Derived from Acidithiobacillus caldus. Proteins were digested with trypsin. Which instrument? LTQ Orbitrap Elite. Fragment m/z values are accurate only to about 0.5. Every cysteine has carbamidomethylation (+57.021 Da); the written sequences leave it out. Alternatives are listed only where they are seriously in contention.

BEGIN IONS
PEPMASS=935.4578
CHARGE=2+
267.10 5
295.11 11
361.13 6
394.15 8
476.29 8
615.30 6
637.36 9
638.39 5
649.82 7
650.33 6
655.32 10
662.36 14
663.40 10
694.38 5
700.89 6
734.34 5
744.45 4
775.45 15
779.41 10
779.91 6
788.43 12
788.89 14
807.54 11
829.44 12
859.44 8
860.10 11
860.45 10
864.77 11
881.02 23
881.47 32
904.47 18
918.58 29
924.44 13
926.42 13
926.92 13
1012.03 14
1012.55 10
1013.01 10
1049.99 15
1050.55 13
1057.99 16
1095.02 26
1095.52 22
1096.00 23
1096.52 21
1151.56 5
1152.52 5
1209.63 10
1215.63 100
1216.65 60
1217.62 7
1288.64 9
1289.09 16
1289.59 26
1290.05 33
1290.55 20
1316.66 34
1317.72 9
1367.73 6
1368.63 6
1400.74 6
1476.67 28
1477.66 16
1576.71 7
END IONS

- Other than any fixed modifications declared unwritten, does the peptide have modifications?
  No reportable modification.

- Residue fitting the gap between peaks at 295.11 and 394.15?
  The spacing comes out at 99.04. That corresponds to valine (V), residue mass 99.07.

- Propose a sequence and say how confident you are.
  1. FFVCTPTLELWDVDK (confidence 99%)

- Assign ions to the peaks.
  m/z 267.10: a2
m/z 295.11: b2
m/z 361.13: y3
m/z 394.15: b3
m/z 476.29: y4
m/z 637.36: b5-H2O
m/z 638.39: b5-H2O M+1
m/z 649.82: y11-H2O²⁺
m/z 655.32: b5
m/z 662.36: y5
m/z 734.34: b6-H2O
m/z 775.45: y6
m/z 779.41: y13-H2O²⁺
m/z 788.43: y13²⁺
m/z 904.47: y7
m/z 926.42: precursor-H2O²⁺
m/z 1095.52: b9
m/z 1215.63: y10
m/z 1216.65: y10 M+1
m/z 1316.66: y11
m/z 1317.72: y11 M+1
m/z 1476.67: y12
m/z 1477.66: y12 M+1

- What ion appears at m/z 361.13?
  You are looking at y3 at m/z 361.13, which corresponds to the last 3 residues (VDK), charge 1+.

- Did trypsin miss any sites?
  No.